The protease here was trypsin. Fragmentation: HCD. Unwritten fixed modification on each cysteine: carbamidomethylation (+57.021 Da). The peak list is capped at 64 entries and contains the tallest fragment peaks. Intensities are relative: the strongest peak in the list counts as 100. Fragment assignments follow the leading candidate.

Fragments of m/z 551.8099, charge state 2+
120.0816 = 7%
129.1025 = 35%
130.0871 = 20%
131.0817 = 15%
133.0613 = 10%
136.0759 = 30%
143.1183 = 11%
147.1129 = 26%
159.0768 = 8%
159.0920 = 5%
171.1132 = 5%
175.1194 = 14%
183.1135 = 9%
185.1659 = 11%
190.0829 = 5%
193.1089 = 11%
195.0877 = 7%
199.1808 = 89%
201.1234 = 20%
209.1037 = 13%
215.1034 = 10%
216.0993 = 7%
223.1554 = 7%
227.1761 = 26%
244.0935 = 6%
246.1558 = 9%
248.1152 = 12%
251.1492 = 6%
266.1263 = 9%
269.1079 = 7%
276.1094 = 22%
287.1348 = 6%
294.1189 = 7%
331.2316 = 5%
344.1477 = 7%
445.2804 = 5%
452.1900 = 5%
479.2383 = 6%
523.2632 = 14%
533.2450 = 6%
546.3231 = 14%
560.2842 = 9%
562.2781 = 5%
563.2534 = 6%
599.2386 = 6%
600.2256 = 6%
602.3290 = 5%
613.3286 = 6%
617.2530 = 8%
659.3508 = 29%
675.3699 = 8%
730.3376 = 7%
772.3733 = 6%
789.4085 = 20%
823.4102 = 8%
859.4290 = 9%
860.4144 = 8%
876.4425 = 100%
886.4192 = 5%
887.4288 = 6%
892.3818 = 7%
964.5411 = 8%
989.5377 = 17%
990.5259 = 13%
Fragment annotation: 147.1129 y(1)+ +K | 331.2316 y(3)+ +AI | 445.2804 y(4)+ +N | 546.3231 y(5)+ +T | 675.3699 y(6)+ +E | 789.4085 y(7)+ +N | 876.4425 y(8)+ +S | 989.5377 y(9)+ +L | 227.1761 b(2)+ +IL | 772.3733 b(7)+ | 129.1025 y(1)-H2O+ | 130.0871 y(1)-NH3+ | 859.4290 y(8)-NH3+ | 199.1808 a(2)+ | 183.1135 LS-H2O internal | 201.1234 LS internal | 216.0993 TN internal | 244.0935 NE internal | 287.1348 TNA internal
ID: ILSNETNAIK (confidence 99%)
Observed mass: 1101.605 Da